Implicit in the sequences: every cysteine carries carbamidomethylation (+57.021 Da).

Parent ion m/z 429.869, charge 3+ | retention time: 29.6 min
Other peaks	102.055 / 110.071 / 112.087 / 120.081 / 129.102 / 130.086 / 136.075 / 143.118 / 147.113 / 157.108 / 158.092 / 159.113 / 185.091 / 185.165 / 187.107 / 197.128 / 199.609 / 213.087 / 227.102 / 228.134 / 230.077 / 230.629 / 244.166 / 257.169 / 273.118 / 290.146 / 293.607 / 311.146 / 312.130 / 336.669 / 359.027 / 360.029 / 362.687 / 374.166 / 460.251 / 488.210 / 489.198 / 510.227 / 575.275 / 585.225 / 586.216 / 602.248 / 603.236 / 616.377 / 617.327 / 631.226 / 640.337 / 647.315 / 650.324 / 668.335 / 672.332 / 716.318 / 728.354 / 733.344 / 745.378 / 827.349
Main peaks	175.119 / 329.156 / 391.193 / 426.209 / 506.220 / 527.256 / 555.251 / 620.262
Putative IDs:
#1 RGDPELNDTDR	firm
Modified residues: none
Chemical formula: C50H82N18O22
Calculated monoisotopic mass: 1286.5851 Da
Matched intensity: 76%
Bonds covered: 8 of 10
From protein: Lactase/phlorizin hydrolase (Lct, F8VPT3)
Observed mass: 1286.585 Da
Stretches of unproven order: R1-D3
Annotated peaks: 175.12 = y1; 290.15 = y2; 391.19 = y3; 506.22 = y4; 620.26 = y5; 733.34 = y6; 329.16 = b3; 426.21 = b4; 555.25 = b5; 668.34 = b6; 157.11 = y1-H2O; 158.09 = y1-NH3; 273.12 = y2-NH3; 374.17 = y3-NH3; 488.21 = y4-H2O; 489.20 = y4-NH3; 602.25 = y5-H2O; 603.24 = y5-NH3; 716.32 = y6-NH3; 311.15 = b3-H2O; 312.13 = b3-NH3; 650.32 = b6-H2O; 527.26 = a5; 640.34 = a6; 185.09 = internal-DP-CO; 213.09 = internal-DP; 227.10 = internal-PE; 228.13 = internal-LN; 230.08 = internal-ND; 102.06 = imm E; 112.09 = imm R-NH3

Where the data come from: Sample: Mus musculus. Sample conditions: genotype: wild type; material: intestine; extract: integral membrane fraction (carbonate-extracted); time: adult. Proteins were cut into peptides with trypsin.